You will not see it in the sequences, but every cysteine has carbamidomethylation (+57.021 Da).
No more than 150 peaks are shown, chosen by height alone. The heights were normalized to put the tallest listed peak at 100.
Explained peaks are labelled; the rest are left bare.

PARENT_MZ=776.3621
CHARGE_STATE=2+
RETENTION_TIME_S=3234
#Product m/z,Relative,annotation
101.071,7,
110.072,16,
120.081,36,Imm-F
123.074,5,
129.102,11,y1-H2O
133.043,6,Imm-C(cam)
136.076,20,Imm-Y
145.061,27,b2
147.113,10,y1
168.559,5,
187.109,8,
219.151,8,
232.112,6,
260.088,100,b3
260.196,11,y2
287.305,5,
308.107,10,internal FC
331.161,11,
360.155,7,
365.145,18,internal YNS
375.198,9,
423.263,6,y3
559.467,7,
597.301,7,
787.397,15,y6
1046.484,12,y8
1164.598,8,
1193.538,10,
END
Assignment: SGDVFCVYNSYLK
Confidence: 99%
Modified residues: only the fixed ones | Chemical formula: C70H102N16O22S | Calculated mass: 1550.7075 Da | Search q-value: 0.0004 | Measured neutral mass: 1550.710 Da | Order taken from the database: S1-G2, V4-F5, C6-V7, Y8-S10

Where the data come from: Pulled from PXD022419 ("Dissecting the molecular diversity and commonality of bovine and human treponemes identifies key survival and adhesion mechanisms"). The sample: organism: Treponema pedis; material: cell pellet. Protein digestion was performed with trypsin. For these measurements the instrument was Q Exactive.